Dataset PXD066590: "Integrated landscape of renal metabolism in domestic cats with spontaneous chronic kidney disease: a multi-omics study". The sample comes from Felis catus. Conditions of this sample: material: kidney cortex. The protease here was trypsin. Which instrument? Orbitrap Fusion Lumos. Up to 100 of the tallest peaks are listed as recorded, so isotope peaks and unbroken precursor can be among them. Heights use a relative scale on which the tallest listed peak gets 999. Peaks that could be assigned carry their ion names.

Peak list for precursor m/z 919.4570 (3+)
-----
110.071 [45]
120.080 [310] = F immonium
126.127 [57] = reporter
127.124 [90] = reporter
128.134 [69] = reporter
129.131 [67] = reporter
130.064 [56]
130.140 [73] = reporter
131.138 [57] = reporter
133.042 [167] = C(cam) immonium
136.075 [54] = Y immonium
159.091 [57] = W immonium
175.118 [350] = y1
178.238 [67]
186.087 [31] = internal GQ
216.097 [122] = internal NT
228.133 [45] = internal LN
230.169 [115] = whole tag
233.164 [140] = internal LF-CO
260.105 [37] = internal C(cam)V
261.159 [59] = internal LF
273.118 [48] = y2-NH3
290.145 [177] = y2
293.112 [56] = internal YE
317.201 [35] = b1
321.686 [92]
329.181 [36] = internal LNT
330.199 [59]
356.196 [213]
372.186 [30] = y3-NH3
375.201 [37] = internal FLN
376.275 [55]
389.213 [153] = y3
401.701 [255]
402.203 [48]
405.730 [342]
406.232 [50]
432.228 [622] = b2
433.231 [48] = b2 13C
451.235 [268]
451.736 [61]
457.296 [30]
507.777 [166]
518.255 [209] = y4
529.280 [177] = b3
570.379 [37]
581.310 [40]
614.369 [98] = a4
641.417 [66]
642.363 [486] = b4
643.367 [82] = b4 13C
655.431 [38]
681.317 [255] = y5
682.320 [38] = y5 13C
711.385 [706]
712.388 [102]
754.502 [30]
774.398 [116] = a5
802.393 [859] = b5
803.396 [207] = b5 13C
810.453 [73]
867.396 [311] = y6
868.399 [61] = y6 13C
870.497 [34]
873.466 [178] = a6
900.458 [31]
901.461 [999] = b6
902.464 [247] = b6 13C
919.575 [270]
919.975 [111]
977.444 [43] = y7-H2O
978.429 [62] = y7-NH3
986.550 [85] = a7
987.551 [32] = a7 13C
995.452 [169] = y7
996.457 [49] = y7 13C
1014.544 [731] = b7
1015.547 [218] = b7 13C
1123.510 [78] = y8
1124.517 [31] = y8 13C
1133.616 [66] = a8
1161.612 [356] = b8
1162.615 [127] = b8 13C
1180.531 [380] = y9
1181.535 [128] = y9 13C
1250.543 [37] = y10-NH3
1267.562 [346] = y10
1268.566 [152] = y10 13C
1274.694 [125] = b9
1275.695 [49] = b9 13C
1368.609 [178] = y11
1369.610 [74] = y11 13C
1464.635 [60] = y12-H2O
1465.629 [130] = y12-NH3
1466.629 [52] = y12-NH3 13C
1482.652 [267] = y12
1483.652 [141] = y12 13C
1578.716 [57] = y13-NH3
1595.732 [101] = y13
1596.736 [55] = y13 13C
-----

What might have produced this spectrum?
* (tmt)-SDPLC(cam)VLFLNTSGQQWYEVDR (0.99)

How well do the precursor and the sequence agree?
The expected m/z is 919.4566, making the error +0.5 ppm.

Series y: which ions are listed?
y1, y2, y3, y4, y5, y6, y7, y8, y9, y10, y11, y12 and y13.

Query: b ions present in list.
b1, b2, b3, b4, b5, b6, b7, b8 and b9.

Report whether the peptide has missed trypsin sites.
Missed cleavages: none.